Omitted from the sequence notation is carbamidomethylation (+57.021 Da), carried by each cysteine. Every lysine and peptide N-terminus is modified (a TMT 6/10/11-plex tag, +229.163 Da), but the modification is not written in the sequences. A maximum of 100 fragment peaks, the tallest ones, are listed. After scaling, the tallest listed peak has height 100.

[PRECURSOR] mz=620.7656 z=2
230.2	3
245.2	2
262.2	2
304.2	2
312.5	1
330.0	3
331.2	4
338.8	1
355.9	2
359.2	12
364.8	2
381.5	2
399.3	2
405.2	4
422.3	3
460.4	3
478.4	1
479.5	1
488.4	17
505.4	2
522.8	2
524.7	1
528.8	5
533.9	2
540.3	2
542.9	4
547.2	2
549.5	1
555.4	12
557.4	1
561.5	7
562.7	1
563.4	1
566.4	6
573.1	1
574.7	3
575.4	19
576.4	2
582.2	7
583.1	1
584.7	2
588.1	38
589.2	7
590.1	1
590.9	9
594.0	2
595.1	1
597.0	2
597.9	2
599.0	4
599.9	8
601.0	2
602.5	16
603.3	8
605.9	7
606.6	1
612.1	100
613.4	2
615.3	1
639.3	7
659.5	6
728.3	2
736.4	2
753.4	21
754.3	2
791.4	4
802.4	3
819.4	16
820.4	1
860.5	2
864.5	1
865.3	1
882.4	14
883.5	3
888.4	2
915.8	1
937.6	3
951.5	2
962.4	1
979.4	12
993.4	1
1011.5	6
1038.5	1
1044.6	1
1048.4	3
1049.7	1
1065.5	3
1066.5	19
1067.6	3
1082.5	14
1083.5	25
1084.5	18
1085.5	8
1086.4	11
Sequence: EENGCCSR, probability 99%
Molecular formula: C43[13C]4H78N15[15N]O19S2; Bond coverage: 7 of 7; Organism: Homo sapiens; Precursor neutral mass: 1239.517 Da
Peak assignments: 422.3 is y3, 639.3 is y5, 753.4 is y6, 882.4 is y7, 359.2 is b1, 488.4 is b2, 602.5 is b3, 659.5 is b4, 819.4 is b5, 979.4 is b6, 1066.5 is b7, 405.2 is y3-NH3, 802.4 is b5-NH3, 1048.4 is b7-H2O, 331.2 is a1, 460.4 is a2, 791.4 is a5, 951.5 is a6, 612.1 is p-H2O++, 754.3 is y6 13C, 820.4 is b5 13C, 883.5 is y7 13C, 1067.6 is b7 13C

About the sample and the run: Sample from Homo sapiens. Protease: trypsin. Fragment spectra were generated by CID and measured on Orbitrap Fusion Lumos. Fragment tolerance: 0.5 m/z.